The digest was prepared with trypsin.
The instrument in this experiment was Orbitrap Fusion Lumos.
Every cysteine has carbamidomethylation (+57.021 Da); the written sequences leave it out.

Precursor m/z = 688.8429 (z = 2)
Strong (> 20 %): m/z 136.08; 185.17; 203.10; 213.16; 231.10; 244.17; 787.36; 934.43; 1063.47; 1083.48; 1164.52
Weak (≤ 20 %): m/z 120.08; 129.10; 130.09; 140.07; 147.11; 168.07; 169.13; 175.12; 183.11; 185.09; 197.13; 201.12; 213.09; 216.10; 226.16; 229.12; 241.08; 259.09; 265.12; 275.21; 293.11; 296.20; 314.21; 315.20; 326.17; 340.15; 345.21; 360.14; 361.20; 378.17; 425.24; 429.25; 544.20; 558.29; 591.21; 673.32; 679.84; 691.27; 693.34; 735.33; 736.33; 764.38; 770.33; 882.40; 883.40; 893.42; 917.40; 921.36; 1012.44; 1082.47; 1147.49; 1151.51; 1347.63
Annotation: 120.08 [immonium F]; 129.10 [y1-H2O]; 130.09 [y1-NH3]; 147.11 [y1]; 183.11 [VT-H2O internal]; 185.17 [a2]; 201.12 [VT internal]; 203.10 [TE-CO internal]; 213.09 [TE-H2O internal]; 213.16 [b2]; 226.16 [y2-H2O]; 231.10 [TE internal]; 244.17 [y2]; 296.20 [b3-H2O]; 314.21 [b3]; 315.20 [y3]; 378.17 [TEF internal]; 425.24 [b4-H2O]; 429.25 [y4]; 558.29 [y5]; 673.32 [y6]; 770.33 [y7-NH3]; 787.36 [y7]; 917.40 [y8-NH3]; 934.43 [y8]; 1063.47 [y9]; 1147.49 [y10-NH3]; 1164.52 [y10]
Candidate peptides: {"LVTEFNDENAPK": "very strong, 99%"}
Theoretical neutral mass: 1375.6620 Da
Precursor mass error: +6.7 ppm
Matched intensity: 64%
Cleavages seen: 10 of 11
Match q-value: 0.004
Peptide ends: one end was not made by the enzyme
Order taken from the database: L1-V2